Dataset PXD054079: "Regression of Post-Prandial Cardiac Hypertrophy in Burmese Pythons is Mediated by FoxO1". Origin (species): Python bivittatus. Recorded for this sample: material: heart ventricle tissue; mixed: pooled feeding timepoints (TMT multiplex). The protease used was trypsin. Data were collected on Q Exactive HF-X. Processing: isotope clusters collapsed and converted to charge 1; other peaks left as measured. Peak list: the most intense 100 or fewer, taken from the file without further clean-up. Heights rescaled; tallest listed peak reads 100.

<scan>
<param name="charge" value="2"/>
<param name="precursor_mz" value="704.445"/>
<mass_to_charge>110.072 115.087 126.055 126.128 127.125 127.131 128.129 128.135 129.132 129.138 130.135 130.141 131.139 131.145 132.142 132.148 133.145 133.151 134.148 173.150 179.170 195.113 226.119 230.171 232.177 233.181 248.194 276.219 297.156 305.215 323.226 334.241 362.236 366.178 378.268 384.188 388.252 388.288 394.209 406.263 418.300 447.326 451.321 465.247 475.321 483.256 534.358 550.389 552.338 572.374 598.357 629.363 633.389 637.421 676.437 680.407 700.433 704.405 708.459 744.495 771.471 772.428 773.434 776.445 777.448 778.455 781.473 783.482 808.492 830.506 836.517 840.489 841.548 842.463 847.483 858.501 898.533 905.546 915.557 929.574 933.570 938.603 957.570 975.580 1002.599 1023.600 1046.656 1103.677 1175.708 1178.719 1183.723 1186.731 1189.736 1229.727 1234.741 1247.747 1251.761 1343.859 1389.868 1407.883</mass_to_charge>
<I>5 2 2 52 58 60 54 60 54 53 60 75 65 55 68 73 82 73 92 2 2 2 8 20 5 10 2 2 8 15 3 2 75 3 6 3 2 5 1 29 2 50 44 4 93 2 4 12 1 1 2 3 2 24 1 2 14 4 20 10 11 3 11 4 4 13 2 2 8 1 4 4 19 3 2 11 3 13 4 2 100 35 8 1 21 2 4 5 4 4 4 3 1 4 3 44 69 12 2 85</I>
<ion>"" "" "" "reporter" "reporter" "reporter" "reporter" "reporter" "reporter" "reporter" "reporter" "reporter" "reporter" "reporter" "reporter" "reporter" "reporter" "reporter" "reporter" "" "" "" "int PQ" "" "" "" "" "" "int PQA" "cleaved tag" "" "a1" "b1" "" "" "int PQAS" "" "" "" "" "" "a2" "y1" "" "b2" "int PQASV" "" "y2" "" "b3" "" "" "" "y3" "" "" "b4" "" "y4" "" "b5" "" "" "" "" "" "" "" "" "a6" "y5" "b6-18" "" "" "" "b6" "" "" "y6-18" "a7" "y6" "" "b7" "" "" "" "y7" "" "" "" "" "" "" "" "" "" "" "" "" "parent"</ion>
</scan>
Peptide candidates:
1) (tmtpro)-GIPQASVK(tmtpro) [confident]
Elemental formula: C51[13C]14H112N12[15N]4O17 | Theoretical neutral mass: 1406.8742 Da | Bonds covered: 7 of 7 | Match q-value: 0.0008 | Organism: Python bivittatus | Measured neutral mass: 1406.875 Da | Order taken from the database: none